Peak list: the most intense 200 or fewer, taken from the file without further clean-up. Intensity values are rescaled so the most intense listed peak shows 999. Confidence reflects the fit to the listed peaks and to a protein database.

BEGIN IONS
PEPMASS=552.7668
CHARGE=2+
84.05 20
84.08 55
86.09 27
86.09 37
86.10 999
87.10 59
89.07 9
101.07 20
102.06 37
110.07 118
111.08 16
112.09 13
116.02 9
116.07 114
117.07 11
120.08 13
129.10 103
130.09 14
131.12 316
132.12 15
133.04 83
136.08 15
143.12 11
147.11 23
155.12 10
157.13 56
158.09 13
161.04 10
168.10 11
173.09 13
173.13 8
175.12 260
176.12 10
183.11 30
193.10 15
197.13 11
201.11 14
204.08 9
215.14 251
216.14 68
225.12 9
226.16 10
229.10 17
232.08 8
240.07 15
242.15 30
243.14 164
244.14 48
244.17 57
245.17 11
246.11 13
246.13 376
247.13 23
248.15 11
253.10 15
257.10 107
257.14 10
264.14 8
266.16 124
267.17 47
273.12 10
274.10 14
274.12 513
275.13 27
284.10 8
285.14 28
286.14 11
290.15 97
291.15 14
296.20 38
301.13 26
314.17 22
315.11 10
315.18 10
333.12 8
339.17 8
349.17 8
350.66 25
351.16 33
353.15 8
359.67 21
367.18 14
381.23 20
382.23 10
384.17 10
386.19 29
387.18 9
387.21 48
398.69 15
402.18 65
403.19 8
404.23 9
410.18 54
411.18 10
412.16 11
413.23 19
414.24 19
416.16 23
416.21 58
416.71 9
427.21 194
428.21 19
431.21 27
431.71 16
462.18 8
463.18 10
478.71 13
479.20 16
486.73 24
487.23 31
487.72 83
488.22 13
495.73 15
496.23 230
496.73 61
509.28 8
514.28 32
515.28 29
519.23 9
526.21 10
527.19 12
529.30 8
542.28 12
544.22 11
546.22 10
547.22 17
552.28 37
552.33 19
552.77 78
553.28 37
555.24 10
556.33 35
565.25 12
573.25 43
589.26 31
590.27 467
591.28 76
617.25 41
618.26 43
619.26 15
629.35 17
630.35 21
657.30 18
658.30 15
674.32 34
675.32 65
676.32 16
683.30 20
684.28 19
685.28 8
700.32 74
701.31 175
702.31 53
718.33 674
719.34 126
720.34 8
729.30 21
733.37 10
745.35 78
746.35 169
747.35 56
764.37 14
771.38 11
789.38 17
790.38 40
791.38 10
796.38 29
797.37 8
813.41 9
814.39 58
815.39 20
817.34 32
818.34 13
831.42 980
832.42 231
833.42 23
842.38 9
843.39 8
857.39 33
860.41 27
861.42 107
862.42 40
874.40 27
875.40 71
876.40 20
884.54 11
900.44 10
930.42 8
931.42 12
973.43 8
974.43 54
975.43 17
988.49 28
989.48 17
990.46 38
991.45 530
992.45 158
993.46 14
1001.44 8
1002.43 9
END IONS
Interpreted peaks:
mz,ion
175.12,y1
290.15,y2
427.21,y3
590.27,y4
718.33,y5
359.67,y5++
831.42,y6
416.21,y6++
991.45,y7
496.23,y7++
274.12,b2
387.21,b3
930.42,b7
158.09,y1-NH3
273.12,y2-NH3
410.18,y3-NH3
573.25,y4-NH3
700.32,y5-H2O
701.31,y5-NH3
350.66,y5-H2O++
351.16,y5-NH3++
813.41,y6-H2O
814.39,y6-NH3
973.43,y7-H2O
974.43,y7-NH3
487.23,y7-H2O++
487.72,y7-NH3++
246.13,a2
552.77,precursor++
242.15,IQ internal
253.10,HD internal
301.13,YH internal
402.18,C(cam)IQ internal
416.16,YHD internal
542.28,IQYH internal
544.22,QYHD internal
565.25,C(cam)IQY internal
84.05,immonium Q-NH3
86.10,immonium L/I
101.07,immonium Q
110.07,immonium H
112.09,immonium R-NH3
133.04,immonium C(cam)
136.08,immonium Y
87.10,immonium L/I M+1
111.08,immonium H M+1
176.12,y1 M+1
247.13,a2 M+1
275.13,b2 M+1
291.15,y2 M+1
403.19,C(cam)IQ internal M+1
411.18,y3-NH3 M+1
416.71,y6++ M+1
428.21,y3 M+1
488.22,y7-NH3++ M+1
496.73,y7++ M+1
553.28,precursor++ M+1
591.28,y4 M+1
702.31,y5-NH3 M+1
719.34,y5 M+1
720.34,y5 M+2
815.39,y6-NH3 M+1
832.42,y6 M+1
833.42,y6 M+2
975.43,y7-NH3 M+1
992.45,y7 M+1
993.46,y7 M+2
Peptide call: IC(cam)IQYHDR [99%]
Molecular formula: C47H73N15O14S
Error: +0.8 ppm
Explained intensity: 66%
Stretches of unproven order: none

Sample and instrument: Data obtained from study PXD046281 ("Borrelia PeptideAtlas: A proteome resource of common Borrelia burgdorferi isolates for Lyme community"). Species sampled: Borreliella burgdorferi.